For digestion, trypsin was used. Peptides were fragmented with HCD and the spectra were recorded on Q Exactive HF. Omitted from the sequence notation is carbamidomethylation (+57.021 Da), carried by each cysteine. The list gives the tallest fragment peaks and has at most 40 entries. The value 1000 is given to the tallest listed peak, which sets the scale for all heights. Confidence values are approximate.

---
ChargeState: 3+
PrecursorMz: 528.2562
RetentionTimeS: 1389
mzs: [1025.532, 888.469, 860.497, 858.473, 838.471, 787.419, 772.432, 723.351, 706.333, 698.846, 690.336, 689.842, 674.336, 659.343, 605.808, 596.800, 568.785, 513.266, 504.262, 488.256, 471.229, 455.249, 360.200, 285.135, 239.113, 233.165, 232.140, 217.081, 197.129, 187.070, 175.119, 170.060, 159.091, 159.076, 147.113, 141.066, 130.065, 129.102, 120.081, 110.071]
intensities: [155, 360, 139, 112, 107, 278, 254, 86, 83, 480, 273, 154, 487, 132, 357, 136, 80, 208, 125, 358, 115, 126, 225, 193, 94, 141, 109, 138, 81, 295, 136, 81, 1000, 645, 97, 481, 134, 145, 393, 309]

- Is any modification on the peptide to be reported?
  Negative.

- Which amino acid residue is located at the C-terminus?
  R, that is, arginine.

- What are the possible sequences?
  GEWGQHTLWQQGR (very strong, 99%)

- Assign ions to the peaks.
  immonium H = 110.07, a2 = 159.08, immonium W = 159.09, y1 = 175.12, b2 = 187.07, y2 = 232.14, internal-HT = 239.11, y3 = 360.20, y4-NH3 = 471.23, y4 = 488.26, y8-H2O 2+ = 504.26, y8 2+ = 513.27, y9-NH3 2+ = 568.79, y10-H2O 2+ = 596.80, y10 2+ = 605.81, y5 = 674.34, y11-H2O 2+ = 689.84, y11-NH3 2+ = 690.34, y11 2+ = 698.85, y6 = 787.42, y7 = 888.47, y8 = 1025.53

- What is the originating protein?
  Aspartyl/asparaginyl beta-hydroxylase-like (LOC118290937, A0A8D3D792), residues 898 to 910.

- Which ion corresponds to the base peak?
  m/z 159.091 is immonium W: the immonium ion of tryptophan.

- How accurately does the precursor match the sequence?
  The computed m/z is 528.2552; the error is therefore +2.0 ppm.